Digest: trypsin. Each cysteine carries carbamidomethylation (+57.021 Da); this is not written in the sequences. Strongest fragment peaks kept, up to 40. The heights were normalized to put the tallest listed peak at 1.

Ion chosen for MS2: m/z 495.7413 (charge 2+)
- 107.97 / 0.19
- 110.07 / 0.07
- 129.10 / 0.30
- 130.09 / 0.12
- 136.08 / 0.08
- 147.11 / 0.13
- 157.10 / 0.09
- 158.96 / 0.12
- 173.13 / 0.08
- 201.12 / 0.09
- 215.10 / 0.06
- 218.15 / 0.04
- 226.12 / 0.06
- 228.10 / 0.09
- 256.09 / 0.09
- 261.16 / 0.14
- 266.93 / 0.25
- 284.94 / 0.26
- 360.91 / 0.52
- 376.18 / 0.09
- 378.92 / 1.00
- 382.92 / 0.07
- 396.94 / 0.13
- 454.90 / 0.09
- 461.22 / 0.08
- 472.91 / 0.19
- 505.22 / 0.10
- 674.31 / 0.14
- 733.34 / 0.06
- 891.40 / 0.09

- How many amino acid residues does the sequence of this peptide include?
  9 residues long.

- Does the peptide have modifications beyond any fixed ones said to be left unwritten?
  Yes. On the peptide: deamidation on Q6.

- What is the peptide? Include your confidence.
  VGTDIQ[+0.9840]DNK, almost certain

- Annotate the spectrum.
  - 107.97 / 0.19 none
- 110.07 / 0.07 none
- 129.10 / 0.30 a2
- 130.09 / 0.12 y1-NH3
- 136.08 / 0.08 none
- 147.11 / 0.13 y1
- 157.10 / 0.09 b2
- 158.96 / 0.12 none
- 173.13 / 0.08 none
- 201.12 / 0.09 none
- 215.10 / 0.06 none
- 218.15 / 0.04 none
- 226.12 / 0.06 none
- 228.10 / 0.09 none
- 256.09 / 0.09 none
- 261.16 / 0.14 y2
- 266.93 / 0.25 none
- 284.94 / 0.26 none
- 360.91 / 0.52 none
- 376.18 / 0.09 y3
- 378.92 / 1.00 none
- 382.92 / 0.07 none
- 396.94 / 0.13 none
- 454.90 / 0.09 none
- 461.22 / 0.08 none
- 472.91 / 0.19 none
- 505.22 / 0.10 y4
- 674.31 / 0.14 none
- 733.34 / 0.06 y6
- 891.40 / 0.09 y8

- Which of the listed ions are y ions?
  y1, y2, y3, y4, y6 and y8.

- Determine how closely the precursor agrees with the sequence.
  A theoretical m/z of 495.7406 puts the error at +1.5 ppm.

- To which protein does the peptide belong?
  Farnesyl pyrophosphate synthase (Fdps, P05369), residues 258 to 266 (shared; other genes: 1).